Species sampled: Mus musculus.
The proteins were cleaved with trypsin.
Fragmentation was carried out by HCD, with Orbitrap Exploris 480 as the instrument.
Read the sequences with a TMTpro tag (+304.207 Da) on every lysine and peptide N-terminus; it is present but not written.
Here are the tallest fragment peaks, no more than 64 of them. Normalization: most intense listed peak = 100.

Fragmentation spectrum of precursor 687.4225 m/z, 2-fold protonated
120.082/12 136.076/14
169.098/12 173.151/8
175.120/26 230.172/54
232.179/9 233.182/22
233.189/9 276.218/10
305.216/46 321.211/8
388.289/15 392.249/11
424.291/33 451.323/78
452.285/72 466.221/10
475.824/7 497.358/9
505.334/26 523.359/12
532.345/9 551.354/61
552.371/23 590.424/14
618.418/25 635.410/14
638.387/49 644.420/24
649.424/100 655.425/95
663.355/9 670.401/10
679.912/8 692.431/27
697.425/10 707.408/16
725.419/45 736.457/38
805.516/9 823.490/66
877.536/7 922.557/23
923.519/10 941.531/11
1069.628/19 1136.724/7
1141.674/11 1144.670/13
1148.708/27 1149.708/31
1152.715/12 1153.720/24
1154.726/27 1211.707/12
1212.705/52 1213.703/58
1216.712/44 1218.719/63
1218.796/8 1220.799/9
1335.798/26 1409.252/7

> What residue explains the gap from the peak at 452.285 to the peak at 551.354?
The residue matching the gap of 99.069 is valine (V), residue mass 99.068.

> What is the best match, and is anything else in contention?
FVSSPTK - 99%

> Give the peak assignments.
immonium F at 120.082 | whole tag at 305.216 | a(1) at 424.291 | y(1) at 451.323 | b(1) at 452.285 | a(2) at 523.359 | b(2) at 551.354 | y(2) at 552.371 | b(3) at 638.387 | y(3) at 649.424 | a(4) at 697.425 | b(4)-H2O at 707.408 | b(4) at 725.419 | y(4) at 736.457 | y(5) at 823.490 | y(6) at 922.557 | b(6) at 923.519

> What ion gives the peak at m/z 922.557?
Peak m/z 922.557 -> y(6): the last 6 residues (VSSPTK), charge 1+.

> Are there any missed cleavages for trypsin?
No missed cleavages.

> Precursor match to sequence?
The calculated m/z is 687.4178, so the error is +6.8 ppm.

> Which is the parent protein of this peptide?
Cation-independent mannose-6-phosphate receptor (Igf2r, Q07113), residues 545 to 551.